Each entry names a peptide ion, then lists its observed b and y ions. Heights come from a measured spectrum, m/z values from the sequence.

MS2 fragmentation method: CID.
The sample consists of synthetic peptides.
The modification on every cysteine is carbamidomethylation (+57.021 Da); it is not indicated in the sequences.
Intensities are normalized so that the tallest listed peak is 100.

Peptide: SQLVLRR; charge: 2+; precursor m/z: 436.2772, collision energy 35
175.119 89 y(1)
216.098 100 b(2)
272.190 9 y(4)^2
329.182 91 b(3)
331.220 11 y(2)
349.221 2 b(6)^2
392.761 17 y(6)^2
428.250 96 b(4)
444.304 19 y(3)
541.334 6 b(5)
543.373 28 y(4)
656.457 24 y(5)
697.436 83 b(6)

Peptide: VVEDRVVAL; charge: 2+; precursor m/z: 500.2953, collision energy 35
199.144 18 b(2)
203.139 34 y(2)
302.207 5 y(3)
328.187 3 b(3)
349.695 1 b(6)^2
399.229 9 b(7)^2
401.276 4 y(4)
434.748 46 b(8)^2
443.214 7 b(4)
450.761 8 y(8)^2
557.377 4 y(5)
599.315 7 b(5)
672.404 10 y(6)
698.383 17 b(6)
797.452 100 b(7)
801.446 64 y(7)
868.489 35 b(8)
900.515 2 y(8)

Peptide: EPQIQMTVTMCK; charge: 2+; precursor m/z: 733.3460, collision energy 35
307.143 22 y(2)
370.177 4 y(6)^2
438.184 27 y(3)
468.245 2 b(4)
539.232 100 y(4)
596.304 1 b(5)
620.298 21 y(10)^2
638.300 28 y(5)
668.825 7 y(11)^2
739.348 23 y(6)
870.388 75 y(7)
927.460 2 b(8)
998.447 90 y(8)
1111.531 17 y(9)
1239.589 2 y(10)
1319.579 2 b(11)
1336.642 2 y(11)

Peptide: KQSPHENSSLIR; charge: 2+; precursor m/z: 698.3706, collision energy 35
257.161 4 b(2)
288.203 3 y(2)
344.193 13 b(3)
354.177 1 b(6)^2
401.287 4 y(3)
411.199 2 b(7)^2
441.246 3 b(4)
454.715 1 b(8)^2
478.251 39 y(8)^2
488.319 4 y(4)
526.778 23 y(9)^2
570.294 21 y(10)^2
575.351 9 y(5)
578.305 5 b(5)
611.315 4 b(11)^2
634.323 38 y(11)^2
689.394 100 y(6)
707.347 3 b(6)
818.437 28 y(7)
821.390 3 b(7)
908.422 1 b(8)
955.496 15 y(8)
995.454 1 b(9)
1052.548 95 y(9)
1108.538 3 b(10)
1139.580 74 y(10)
1221.622 15 b(11)
1267.639 7 y(11)

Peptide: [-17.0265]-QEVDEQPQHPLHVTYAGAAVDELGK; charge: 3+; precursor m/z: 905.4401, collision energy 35
317.218 2 y(3)
340.150 2 b(3)
446.261 5 y(4)
455.177 8 b(4)
561.288 4 y(5)
584.220 10 b(5)
642.796 1 b(11)^2
660.356 6 y(6)
711.326 27 b(12)^2
712.278 12 b(6)
715.867 9 y(14)^2
731.393 9 y(7)
760.860 14 b(13)^2
772.409 1 y(15)^2
802.430 21 y(8)
809.331 4 b(7)
811.384 15 b(14)^2
820.936 28 y(16)^2
859.452 29 y(9)
889.465 10 y(17)^2
892.916 4 b(15)^2
928.434 18 b(16)^2
930.489 22 y(10)
956.945 10 b(17)^2
992.463 15 b(18)^2
1002.021 100 y(19)^2
1027.982 9 b(19)^2
1066.050 1 y(20)^2
1074.449 14 b(9)
1077.516 6 b(20)^2
1093.552 16 y(11)
1135.030 3 b(21)^2
1188.085 5 y(22)^2
1194.600 20 y(12)
1199.551 8 b(22)^2
1256.093 1 b(23)^2
1284.585 7 b(11)
1293.668 5 y(13)
1421.644 1 b(12)
1430.727 2 y(14)
1640.864 1 y(16)

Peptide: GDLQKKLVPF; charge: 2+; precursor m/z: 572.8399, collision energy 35
263.139 66 y(2)
286.140 3 b(3)
362.207 4 y(3)
414.198 2 b(4)
430.274 1 y(7)^2
441.774 4 b(8)^2
475.292 2 y(4)
486.816 31 y(8)^2
490.300 5 b(9)^2
542.293 3 b(5)
544.329 18 y(9)^2
603.386 5 y(5)
670.388 4 b(6)
731.481 7 y(6)
783.472 8 b(7)
859.540 2 y(7)
882.541 100 b(8)

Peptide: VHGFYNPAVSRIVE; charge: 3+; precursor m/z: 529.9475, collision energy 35
247.129 5 y(2)
351.711 3 y(6)^2
360.213 1 y(3)
408.195 11 b(7)^2
435.756 7 y(8)^2
443.714 25 b(8)^2
492.777 1 y(9)^2
493.248 11 b(9)^2
516.314 3 y(4)
603.346 14 y(5)
604.288 5 b(5)
614.815 7 b(11)^2
671.357 23 b(12)^2
702.414 25 y(6)
718.331 6 b(6)
720.891 100 b(13)^2
886.421 3 b(8)

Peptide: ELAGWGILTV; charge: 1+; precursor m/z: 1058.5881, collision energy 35
371.193 3 b(4)
445.302 1 y(4)
502.324 3 y(5)
557.272 14 b(5)
614.293 14 b(6)
688.403 7 y(6)
727.377 53 b(7)
745.424 18 y(7)
816.461 14 y(8)
840.461 87 b(8)
941.509 100 b(9)

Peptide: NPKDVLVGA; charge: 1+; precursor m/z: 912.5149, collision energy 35
340.198 2 b(3)
455.225 3 b(4)
554.293 8 b(5)
667.377 29 b(6)
701.419 30 y(7)
766.446 100 b(7)
798.472 3 y(8)
823.467 23 b(8)

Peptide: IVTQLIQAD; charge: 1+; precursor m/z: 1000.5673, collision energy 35
442.266 4 b(4)
555.350 23 b(5)
559.309 3 y(5)
668.434 44 b(6)
687.367 3 y(6)
788.415 8 y(7)
796.493 44 b(7)
867.530 100 b(8)

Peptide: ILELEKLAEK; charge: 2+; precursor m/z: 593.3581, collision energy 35
227.175 24 b(2)
276.155 4 y(2)
347.193 11 y(3)
356.218 21 b(3)
415.753 5 y(7)^2
460.277 19 y(4)
469.302 5 b(4)
480.274 56 y(8)^2
520.305 1 b(9)^2
536.816 78 y(9)^2
588.372 8 y(5)
598.345 3 b(5)
717.414 39 y(6)
726.440 5 b(6)
830.498 55 y(7)
839.524 10 b(7)
910.561 12 b(8)
959.541 100 y(8)
1039.603 21 b(9)
1072.625 7 y(9)

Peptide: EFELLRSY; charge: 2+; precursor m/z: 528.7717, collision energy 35
182.081 11 y(1)
269.113 20 y(2)
269.653 3 y(4)^2
277.118 6 b(2)
326.195 1 y(5)^2
390.716 3 y(6)^2
406.161 5 b(3)
425.214 100 y(3)
438.235 19 b(7)^2
464.250 1 y(7)^2
519.245 15 b(4)
538.298 48 y(4)
632.329 6 b(5)
651.382 16 y(5)
780.425 15 y(6)
788.430 9 b(6)
875.462 10 b(7)

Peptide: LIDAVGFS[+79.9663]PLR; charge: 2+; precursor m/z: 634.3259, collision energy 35
227.175 6 b(2)
342.202 10 b(3)
385.256 15 y(3)
413.239 16 b(4)
428.210 6 y(7)^2
512.308 40 b(5)
521.242 5 y(9)^2
552.254 23 y(4)
569.329 9 b(6)
577.784 4 y(10)^2
699.323 16 y(5)
716.398 12 b(7)
756.344 100 y(6)
855.412 22 y(7)
883.396 2 b(8)
926.450 8 y(8)
1041.476 34 y(9)
1093.533 2 b(10)

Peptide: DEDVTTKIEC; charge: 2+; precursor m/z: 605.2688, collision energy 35
179.048 8 y(1)
245.077 12 b(2)
308.091 10 y(2)
360.104 37 b(3)
421.175 7 y(3)
459.172 32 b(4)
516.248 3 b(9)^2
547.755 2 y(9)^2
549.270 15 y(4)
560.220 15 b(5)
650.318 28 y(5)
661.268 7 b(6)
751.365 100 y(6)
789.362 7 b(7)
850.434 12 y(7)
902.447 34 b(8)
965.461 22 y(8)
1031.489 50 b(9)